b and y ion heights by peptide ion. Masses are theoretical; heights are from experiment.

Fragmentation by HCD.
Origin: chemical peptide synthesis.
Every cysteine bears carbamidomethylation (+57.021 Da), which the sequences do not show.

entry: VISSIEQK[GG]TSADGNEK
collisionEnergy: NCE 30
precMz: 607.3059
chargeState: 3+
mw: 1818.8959
mass: [147.113, 213.160, 300.192, 387.224, 500.308, 532.254, 596.284, 629.350, 660.805, 717.347, 757.409, 760.863, 804.379, 860.921, 1063.501, 1191.560, 1320.603]
h: [13, 53, 6, 2, 3, 2, 5, 2, 15, 10, 4, 12, 100, 7, 58, 17, 15]
ann: ["y1", "b2", "b3", "b4", "b5", "y9²⁺", "y10²⁺", "b6", "y11²⁺", "y12²⁺", "b7", "y13²⁺", "y14²⁺", "y15²⁺", "y9", "y10", "y11"]

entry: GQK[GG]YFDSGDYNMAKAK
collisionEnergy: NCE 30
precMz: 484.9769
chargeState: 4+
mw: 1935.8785
mass: [147.113, 186.087, 214.616, 218.150, 331.686, 346.245, 362.175, 413.218, 417.282, 428.225, 470.731, 499.242, 542.758, 548.323, 584.607, 591.289, 600.272, 662.365, 673.806, 738.357, 755.338, 825.429, 853.384, 940.456, 997.477, 1084.509, 1199.536]
h: [31, 41, 7, 39, 5, 28, 12, 33, 48, 52, 23, 74, 100, 53, 5, 64, 66, 56, 24, 10, 9, 33, 4, 13, 24, 7, 5]
ann: ["y1", "b2", "b3²⁺", "y2", "y6²⁺", "y3", "y10³⁺", "y7²⁺", "y4", "b3", "y8²⁺", "y9²⁺", "y10²⁺", "y5", "y14³⁺", "b4", "y11²⁺", "y6", "y12²⁺", "b5", "y13²⁺", "y7", "b6", "y8", "y9", "y10", "y11"]

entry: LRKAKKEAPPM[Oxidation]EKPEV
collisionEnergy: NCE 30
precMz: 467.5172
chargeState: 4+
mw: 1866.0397
mass: [118.086, 299.213, 309.203, 341.554, 344.182, 363.261, 373.905, 398.287, 422.917, 427.782, 463.301, 465.931, 469.325, 471.734, 472.277, 508.629, 511.827, 540.980, 560.353, 583.994, 597.419, 601.319, 633.871, 698.392, 748.355, 762.440, 845.407, 925.594]
h: [17, 5, 2, 100, 21, 6, 65, 1, 15, 4, 44, 6, 2, 4, 6, 2, 34, 4, 2, 38, 5, 17, 6, 12, 14, 4, 9, 3]
ann: ["y1", "b5²⁺", "b8³⁺", "b9³⁺", "y3", "b6²⁺", "b10³⁺", "b3", "b11³⁺", "b7²⁺", "b8²⁺", "b12³⁺", "b4", "y8²⁺", "y4", "b13³⁺", "b9²⁺", "b14³⁺", "b10²⁺", "b15³⁺", "b5", "y5", "b11²⁺", "b12²⁺", "y6", "b13²⁺", "y7", "b8"]

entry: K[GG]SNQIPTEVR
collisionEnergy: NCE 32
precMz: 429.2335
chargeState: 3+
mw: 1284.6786
mass: [175.119, 222.614, 274.187, 286.643, 301.169, 330.177, 403.230, 444.220, 504.278, 572.279, 601.330, 685.363]
h: [12, 1, 18, 2, 10, 6, 4, 8, 9, 35, 100, 2]
ann: ["y1", "b3²⁺", "y2", "b4²⁺", "y5²⁺", "b2", "y3", "b3", "y4", "b4", "y5", "b5"]